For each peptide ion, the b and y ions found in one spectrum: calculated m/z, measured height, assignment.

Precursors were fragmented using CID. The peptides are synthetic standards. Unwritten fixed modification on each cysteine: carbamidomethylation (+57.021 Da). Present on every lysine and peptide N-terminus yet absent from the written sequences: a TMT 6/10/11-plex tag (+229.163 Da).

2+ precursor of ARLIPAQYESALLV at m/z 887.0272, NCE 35
301.207	2	b1
490.316	1	b7^2
570.393	2	b3
571.848	1	b8^2
636.369	14	b9^2
679.885	19	b10^2
683.477	16	b4
715.404	84	b11^2
771.946	100	b12^2
828.488	81	b13^2
851.566	2	b6
979.625	3	b7
1090.578	3	y10
1142.688	2	b8
1271.731	3	b9
1358.763	1	b10
1429.800	4	b11
1542.884	4	b12

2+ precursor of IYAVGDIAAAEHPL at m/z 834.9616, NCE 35
343.254	5	b1
366.214	4	y3
506.318	3	b2
566.293	2	y5
577.355	7	b3
637.330	3	y6
676.423	9	b4
708.367	4	y7
720.888	100	b12^2
733.445	3	b5
769.414	10	b13^2
821.452	6	y8
848.472	26	b6
961.556	11	b7
993.500	5	y10
1032.593	14	b8
1092.568	3	y11
1103.630	15	b9
1163.605	2	y12
1174.667	14	b10
1303.710	55	b11
1326.669	6	y13
1440.768	7	b12

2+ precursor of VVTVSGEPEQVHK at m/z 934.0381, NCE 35
329.239	15	b1
376.276	22	y1
428.307	16	b2
483.782	2	y6^2
513.335	27	y2
529.355	15	b3
612.403	7	y3
620.330	2	y9^2
628.423	17	b4
669.864	2	y10^2
715.455	20	b5
740.462	8	y4
746.404	5	b12^2
769.922	6	y12^2
772.477	8	b6
869.504	11	y5
901.519	100	b7
966.557	66	y6
998.572	1	b8
1095.600	4	y7
1127.615	7	b9
1152.621	16	y8
1239.653	43	y9
1255.673	9	b10
1338.721	10	y10
1354.742	13	b11
1439.769	15	y11
1491.800	9	b12
1538.838	17	y12

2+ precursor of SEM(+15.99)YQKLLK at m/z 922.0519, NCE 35
317.202	3	b1
376.276	100	y1
446.245	22	b2
480.355	7	y4^2
489.360	53	y2
544.384	1	y5^2
593.280	6	b3
602.444	21	y3
621.334	5	b6^2
625.915	17	y6^2
677.876	81	b7^2
699.433	28	y7^2
734.418	61	b8^2
756.344	5	b4
763.954	27	y8^2
884.402	11	b5
959.702	32	y4
1087.760	12	y5
1241.660	19	b6
1250.824	20	y6
1354.744	41	b7
1397.859	6	y7
1467.828	85	b8
1526.902	1	y8

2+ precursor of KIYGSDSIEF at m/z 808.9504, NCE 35
504.318	2	b5^2
561.832	44	b6^2
587.428	4	b1
605.348	24	b7^2
661.890	37	b8^2
700.512	3	b2
726.411	100	b9^2
863.576	3	b3
917.389	1	y8
1122.656	2	b6
1209.688	3	b7
1322.772	3	b8

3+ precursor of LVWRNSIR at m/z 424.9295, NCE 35
175.119	50	y1
188.121	2	y3^2
245.143	1	y4^2
288.203	11	y2
323.193	4	y5^2
343.254	38	b1
375.235	25	y3
392.755	38	b4^2
416.233	6	y6^2
442.323	100	b2
449.777	14	b5^2
465.767	13	y7^2
489.278	67	y4
493.293	81	b6^2
549.835	81	b7^2
628.402	49	b3
645.379	7	y5
985.578	2	b6

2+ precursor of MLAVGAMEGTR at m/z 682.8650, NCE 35
276.167	2	y2
297.139	1	y5^2
332.658	2	y6^2
333.188	78	y3
361.211	64	b1
410.703	2	y8^2
446.221	16	y9^2
462.231	5	y4
474.295	61	b2
545.332	85	b3
593.271	13	y5
644.400	66	b4
664.308	26	y6
701.422	32	b5
721.330	83	y7
772.459	60	b6
820.398	59	y8
891.435	91	y9
903.499	36	b7
1004.519	100	y10
1032.542	79	b8
1089.563	9	b9
1190.611	16	b10

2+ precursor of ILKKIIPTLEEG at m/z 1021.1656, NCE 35
343.254	4	b1
456.338	3	b2
645.309	17	y6
699.015	100	b6^2
747.541	3	b7^2
758.393	5	y7
793.500	2	y10^2
798.065	29	b8^2
813.596	8	b3
850.042	4	y11^2
854.607	13	b9^2
919.128	43	b10^2
983.650	50	b11^2
1170.854	10	b4
1228.735	4	y9
1283.938	23	b5
1397.022	53	b6
1585.993	2	y10
1699.077	4	y11

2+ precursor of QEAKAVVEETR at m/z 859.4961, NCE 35
276.167	47	y2
317.164	3	y5^2
358.229	24	b1
366.698	1	y6^2
402.217	2	y7^2
405.209	29	y3
487.271	32	b2
493.805	26	b5^2
534.252	17	y4
543.340	32	b6^2
558.308	14	b3
580.845	9	y8^2
592.874	41	b7^2
616.364	69	y9^2
633.320	31	y5
657.395	58	b8^2
680.885	17	y10^2
721.916	64	b9^2
732.389	27	y6
772.440	68	b10^2
803.426	52	y7
915.566	41	b4
986.604	41	b5
1085.672	49	b6
1160.684	20	y8
1184.740	33	b7
1231.721	42	y9
1313.783	62	b8
1360.763	33	y10
1442.826	100	b9
1543.873	29	b10